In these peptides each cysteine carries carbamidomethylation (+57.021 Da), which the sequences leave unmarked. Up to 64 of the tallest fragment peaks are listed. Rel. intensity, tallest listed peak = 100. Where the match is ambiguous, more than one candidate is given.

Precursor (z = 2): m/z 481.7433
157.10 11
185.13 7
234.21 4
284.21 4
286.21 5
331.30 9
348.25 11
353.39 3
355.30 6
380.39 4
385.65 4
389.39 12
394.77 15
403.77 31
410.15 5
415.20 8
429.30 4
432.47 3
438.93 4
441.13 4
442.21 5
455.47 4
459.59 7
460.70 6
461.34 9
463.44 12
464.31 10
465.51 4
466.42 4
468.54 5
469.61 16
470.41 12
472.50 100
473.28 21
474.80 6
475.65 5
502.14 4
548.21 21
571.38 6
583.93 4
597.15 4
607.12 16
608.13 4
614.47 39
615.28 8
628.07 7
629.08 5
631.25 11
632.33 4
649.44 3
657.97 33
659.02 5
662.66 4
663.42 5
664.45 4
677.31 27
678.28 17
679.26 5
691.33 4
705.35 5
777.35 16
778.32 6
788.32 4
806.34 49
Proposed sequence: GVEESINSK (99%)
Elemental formula: C39H67N11O17; Precursor error: +0.4 ppm; Share of listed intensity explained: 42%; Bond coverage: 6 of 8
Ions assigned: y2+ (234.21) | y3+ (348.25) | y4+ (461.34) | y5+ (548.21) | y6+ (677.31) | y7+ (806.34) | y7++ (403.77) | b2+ (157.10) | b3+ (286.21) | b4+ (415.20) | b5+ (502.14) | y7-H2O++ (394.77) | p-H2O++ (472.50)

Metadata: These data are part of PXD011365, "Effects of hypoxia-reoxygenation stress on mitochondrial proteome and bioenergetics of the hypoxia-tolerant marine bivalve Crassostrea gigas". Material from Magallana gigas was analysed. Proteolysis: trypsin. MS2 resolution: low (0.5 m/z tolerance).